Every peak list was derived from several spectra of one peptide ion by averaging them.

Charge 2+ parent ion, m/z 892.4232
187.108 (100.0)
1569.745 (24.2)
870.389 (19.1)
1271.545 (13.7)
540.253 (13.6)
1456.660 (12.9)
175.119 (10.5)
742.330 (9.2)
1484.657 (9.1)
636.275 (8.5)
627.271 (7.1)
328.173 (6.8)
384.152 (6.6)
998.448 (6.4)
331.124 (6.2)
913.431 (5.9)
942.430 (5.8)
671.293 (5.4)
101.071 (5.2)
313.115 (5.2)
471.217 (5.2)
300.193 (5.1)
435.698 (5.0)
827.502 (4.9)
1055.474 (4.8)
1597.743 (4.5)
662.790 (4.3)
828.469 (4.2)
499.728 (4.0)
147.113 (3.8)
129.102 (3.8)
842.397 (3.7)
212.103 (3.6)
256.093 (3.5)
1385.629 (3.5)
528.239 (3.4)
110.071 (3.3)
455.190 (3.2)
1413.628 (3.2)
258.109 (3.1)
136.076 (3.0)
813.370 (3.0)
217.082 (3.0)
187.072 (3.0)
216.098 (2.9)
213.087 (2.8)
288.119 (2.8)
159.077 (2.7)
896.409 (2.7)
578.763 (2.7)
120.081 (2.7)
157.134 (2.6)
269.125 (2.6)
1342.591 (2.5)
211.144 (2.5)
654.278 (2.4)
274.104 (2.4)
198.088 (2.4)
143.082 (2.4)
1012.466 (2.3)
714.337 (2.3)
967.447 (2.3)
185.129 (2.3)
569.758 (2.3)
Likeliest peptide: GGGRPDMAQAGGTDAAALPA
Estimated confidence: 99%
Mods: none
Calculated monoisotopic mass: 1782.8319 Da
Intensity explained: 80%
Bonds covered: 14 of 19
From protein: Alanine--tRNA ligase (alaS, P00957)
Marked peaks:
imm Q: 101.071
internal AA: 143.082
internal AL-CO: 157.134
internal GT: 159.077
internal AL: 185.129
internal DA: 187.072
y2: 187.108
internal GGT-H2O: 198.088
internal LP: 211.144
internal PD: 213.087
internal GGT: 216.098
internal TD: 217.082
internal GTD-H2O: 256.093
internal DAA: 258.109
internal GTD: 274.104
internal TDA: 288.119
y3: 300.193
b4: 328.173
internal GGTD: 331.124
b10²⁺: 471.217
b11²⁺: 499.728
b12²⁺: 528.239
b6: 540.253
b13-H2O²⁺: 569.758
b13²⁺: 578.763
b14-H2O²⁺: 627.271
b14²⁺: 636.275
b15-H2O²⁺: 662.790
b7: 671.293
a8: 714.337
b8: 742.330
a9: 842.397
b9: 870.389
b11: 998.448
b12: 1055.474
b14: 1271.545
b15: 1342.591
a16: 1385.629
b16: 1413.628
a17: 1456.660
b17: 1484.657
a18: 1569.745
b18: 1597.743

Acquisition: The origin of the sample is Escherichia coli. Fragmentation was carried out by HCD.